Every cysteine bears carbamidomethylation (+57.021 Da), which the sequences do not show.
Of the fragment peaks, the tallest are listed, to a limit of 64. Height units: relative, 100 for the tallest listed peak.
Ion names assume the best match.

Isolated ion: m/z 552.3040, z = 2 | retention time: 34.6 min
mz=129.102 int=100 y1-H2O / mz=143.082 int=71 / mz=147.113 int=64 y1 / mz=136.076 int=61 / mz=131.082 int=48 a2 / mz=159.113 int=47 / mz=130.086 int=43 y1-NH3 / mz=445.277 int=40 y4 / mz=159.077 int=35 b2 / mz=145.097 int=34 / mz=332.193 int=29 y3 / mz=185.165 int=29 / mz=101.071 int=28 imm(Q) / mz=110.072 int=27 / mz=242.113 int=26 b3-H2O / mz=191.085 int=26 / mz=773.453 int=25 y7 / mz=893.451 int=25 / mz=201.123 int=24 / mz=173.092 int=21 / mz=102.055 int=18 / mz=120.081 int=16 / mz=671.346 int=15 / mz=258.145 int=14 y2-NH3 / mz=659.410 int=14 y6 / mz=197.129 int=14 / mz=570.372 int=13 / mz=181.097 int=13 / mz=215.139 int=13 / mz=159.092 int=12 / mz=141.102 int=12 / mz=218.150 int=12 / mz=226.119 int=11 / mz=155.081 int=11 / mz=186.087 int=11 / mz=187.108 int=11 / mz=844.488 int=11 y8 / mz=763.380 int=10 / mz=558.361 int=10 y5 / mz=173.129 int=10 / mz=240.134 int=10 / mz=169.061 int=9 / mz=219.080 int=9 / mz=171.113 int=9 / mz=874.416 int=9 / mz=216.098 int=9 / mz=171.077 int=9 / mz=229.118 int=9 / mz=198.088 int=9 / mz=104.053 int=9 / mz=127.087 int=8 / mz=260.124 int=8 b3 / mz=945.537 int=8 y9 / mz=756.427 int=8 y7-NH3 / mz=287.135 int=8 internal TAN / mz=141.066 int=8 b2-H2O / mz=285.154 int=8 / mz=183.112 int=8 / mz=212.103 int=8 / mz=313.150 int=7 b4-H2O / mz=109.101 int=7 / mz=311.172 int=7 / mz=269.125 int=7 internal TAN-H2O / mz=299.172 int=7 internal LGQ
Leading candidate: SATANTILGQK (almost certain)
Modified residues: none
Elemental formula: C46H82N14O17
Calculated monoisotopic mass: 1102.5982 Da
Mass error: -4.3 ppm
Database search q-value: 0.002
Taxon: Mus musculus
Measured neutral mass: 1102.593 Da

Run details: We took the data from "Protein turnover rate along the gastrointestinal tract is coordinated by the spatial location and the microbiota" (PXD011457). Species sampled: Mus musculus. Sample conditions: fraction: SAX fraction pH 11. Peptides were generated by digestion with trypsin. Peptide fragmentation: HCD.